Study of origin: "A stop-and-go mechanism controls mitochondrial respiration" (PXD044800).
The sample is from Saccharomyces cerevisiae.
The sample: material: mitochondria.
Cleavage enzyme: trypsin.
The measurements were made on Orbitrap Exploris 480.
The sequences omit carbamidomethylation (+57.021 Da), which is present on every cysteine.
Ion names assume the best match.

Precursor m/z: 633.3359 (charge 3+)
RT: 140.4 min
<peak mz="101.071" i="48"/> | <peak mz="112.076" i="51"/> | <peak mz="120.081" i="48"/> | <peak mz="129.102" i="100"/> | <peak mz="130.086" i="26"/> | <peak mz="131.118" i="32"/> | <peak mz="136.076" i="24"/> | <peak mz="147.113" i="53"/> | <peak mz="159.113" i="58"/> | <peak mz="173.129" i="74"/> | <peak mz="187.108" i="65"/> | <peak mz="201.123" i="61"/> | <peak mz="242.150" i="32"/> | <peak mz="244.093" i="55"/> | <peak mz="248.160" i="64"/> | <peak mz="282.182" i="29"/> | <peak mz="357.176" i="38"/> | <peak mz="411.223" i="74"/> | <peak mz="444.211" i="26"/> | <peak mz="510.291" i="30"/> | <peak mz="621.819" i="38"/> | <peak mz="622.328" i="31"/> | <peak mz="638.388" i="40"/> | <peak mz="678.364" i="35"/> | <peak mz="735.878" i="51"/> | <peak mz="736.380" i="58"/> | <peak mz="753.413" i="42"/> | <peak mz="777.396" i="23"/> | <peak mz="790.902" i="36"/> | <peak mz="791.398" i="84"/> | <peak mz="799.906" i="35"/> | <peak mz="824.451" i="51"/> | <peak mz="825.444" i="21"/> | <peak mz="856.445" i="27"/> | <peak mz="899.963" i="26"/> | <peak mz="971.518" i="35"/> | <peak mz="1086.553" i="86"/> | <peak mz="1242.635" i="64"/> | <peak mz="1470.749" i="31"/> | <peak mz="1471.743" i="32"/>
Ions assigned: y1 at 147.113, y2 at 248.160, y3 at 411.223, y4 at 510.291, y5 at 638.388, y6 at 753.413, y7 at 824.451, y8 at 971.518, y9 at 1086.553, y10 at 1242.635, y10^2+ at 621.819, y11^2+ at 678.364, y12 at 1470.749, y12^2+ at 735.878, y13^2+ at 799.906, y14^2+ at 856.445, y15^2+ at 899.963, b2 at 187.108, y1-H2O at 129.102, y1-NH3 at 130.086, y13-H2O^2+ at 790.902, y13-NH3^2+ at 791.398, b3-H2O at 282.182, a2 at 159.113, internal SL-CO at 173.129, internal SL at 201.123, internal LQ at 242.150, internal QD at 244.093, internal LQD at 357.176, internal SLQD at 444.211, immonium Q at 101.071, immonium F at 120.081, immonium Y at 136.076, y12^2+ M+1 at 736.380, y12 M+1 at 1471.743
Proposed peptide: VSLQDIK(fo)DFADKVYTK, 90%
Formula: C86H136N20O28
Calculated monoisotopic mass: 1896.9833 Da
Mass error: +1.4 ppm
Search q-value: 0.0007
From protein: Cytochrome b-c1 complex subunit 2, mitochondrial (QCR2, P07257)
Organism: Saccharomyces cerevisiae
Order taken from the database: none